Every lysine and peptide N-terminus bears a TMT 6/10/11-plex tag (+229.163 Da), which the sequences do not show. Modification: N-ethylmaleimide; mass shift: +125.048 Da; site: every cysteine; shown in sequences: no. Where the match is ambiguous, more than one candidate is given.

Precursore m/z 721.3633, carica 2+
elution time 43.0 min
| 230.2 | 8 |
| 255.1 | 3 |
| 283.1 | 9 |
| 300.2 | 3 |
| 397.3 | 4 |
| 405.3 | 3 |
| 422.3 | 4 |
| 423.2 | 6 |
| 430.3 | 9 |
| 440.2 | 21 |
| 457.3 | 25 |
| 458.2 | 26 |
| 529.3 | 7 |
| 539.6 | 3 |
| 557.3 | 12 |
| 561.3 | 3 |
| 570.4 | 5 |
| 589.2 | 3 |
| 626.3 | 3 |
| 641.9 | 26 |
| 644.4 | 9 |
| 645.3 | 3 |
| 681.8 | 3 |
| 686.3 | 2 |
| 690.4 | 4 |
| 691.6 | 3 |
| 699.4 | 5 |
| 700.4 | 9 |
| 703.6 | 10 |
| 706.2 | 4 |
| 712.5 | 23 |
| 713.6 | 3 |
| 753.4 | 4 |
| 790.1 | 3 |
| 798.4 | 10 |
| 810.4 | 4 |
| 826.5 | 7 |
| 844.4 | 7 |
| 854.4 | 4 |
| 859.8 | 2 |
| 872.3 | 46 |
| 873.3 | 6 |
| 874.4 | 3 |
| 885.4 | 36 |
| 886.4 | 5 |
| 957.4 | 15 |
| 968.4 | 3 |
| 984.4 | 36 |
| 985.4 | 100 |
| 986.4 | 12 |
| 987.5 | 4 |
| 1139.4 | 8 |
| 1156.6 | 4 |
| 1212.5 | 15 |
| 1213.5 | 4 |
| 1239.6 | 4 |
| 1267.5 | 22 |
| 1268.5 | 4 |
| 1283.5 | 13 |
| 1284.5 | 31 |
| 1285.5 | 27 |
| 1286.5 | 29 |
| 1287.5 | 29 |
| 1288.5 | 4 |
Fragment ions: 430.3 a1, 440.2 y4-NH3, 457.3 y4, 458.2 b1, 529.3 a2, 557.3 b2, 570.4 y5, 626.3 b3-H2O, 644.4 b3, 645.3 b3 M+1, 712.5 precursor-H2O²⁺, 798.4 y6, 844.4 a4, 854.4 b4-H2O, 872.3 b4, 873.3 b4 M+1, 885.4 y7, 886.4 y7 M+1, 957.4 a5, 984.4 y8, 985.4 b5, 986.4 b5 M+1, 1139.4 b7, 1239.6 a8, 1267.5 b8, 1268.5 b8 M+1
Best match: CVSCLPGQR - 99%
Modified residues: only the fixed ones
Monoisotopic mass: 1440.7056 Da
Precursor mass error: +4.4 ppm

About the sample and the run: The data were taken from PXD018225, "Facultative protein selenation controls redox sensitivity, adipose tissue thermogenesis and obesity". Sample source (organism): Mus musculus. The peptides result from digestion with trypsin. Fragmentation by CID; spectra measured on LTQ Orbitrap Velos. The fragment scans are low resolution (about ±0.5 m/z).